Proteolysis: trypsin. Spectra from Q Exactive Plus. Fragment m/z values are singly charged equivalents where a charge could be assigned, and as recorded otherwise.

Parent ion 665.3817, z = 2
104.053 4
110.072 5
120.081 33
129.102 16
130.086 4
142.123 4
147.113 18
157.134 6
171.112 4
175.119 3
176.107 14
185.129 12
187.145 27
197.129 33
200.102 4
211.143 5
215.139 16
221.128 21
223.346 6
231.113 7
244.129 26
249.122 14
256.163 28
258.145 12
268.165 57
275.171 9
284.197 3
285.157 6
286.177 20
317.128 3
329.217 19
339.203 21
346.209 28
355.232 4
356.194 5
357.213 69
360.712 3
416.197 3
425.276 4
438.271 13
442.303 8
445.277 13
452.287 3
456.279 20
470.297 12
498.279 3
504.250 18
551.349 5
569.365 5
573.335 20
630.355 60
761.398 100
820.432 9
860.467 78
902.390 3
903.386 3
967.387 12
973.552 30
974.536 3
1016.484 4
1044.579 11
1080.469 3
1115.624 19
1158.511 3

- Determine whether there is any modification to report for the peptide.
  Negative.

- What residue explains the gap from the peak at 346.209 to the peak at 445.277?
  The difference is 99.068, which corresponds to valine (V), residue mass 99.068.

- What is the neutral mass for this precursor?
  1328.749 Da, found by subtracting 1.00728 from the m/z and multiplying the difference by 2.

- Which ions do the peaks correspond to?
  * 147.11 = y(1)
* 275.17 = y(2)
* 346.21 = y(3)
* 445.28 = y(4)
* 573.34 = y(6)
* 630.36 = y(7)
* 761.40 = y(8)
* 860.47 = y(9)
* 973.55 = y(10)
* 1044.58 = y(11)
* 1115.62 = y(12)
* 215.14 = b(2)
* 286.18 = b(3)
* 357.21 = b(4)
* 470.30 = b(5)
* 569.37 = b(6)
* 129.10 = y(1)-H2O
* 130.09 = y(1)-NH3
* 258.15 = y(2)-NH3
* 197.13 = b(2)-H2O
* 268.17 = b(3)-H2O
* 339.20 = b(4)-H2O
* 452.29 = b(5)-H2O
* 187.15 = a(2)
* 329.22 = a(4)
* 442.30 = a(5)
* 157.13 = int. AL-CO
* 171.11 = int. AV
* 185.13 = int. AL
* 200.10 = int. AQ
* 244.13 = int. TAA
* 284.20 = int. ALV
* 285.16 = int. GGAV
* 317.13 = int. MGGA
* 355.23 = int. AALV
* 104.05 = immonium M

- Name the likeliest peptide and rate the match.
  LTAALVMGGAVAQK
How sure: 99%

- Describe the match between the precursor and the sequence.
  The error is +0.2 ppm relative to the theoretical m/z of 665.3816.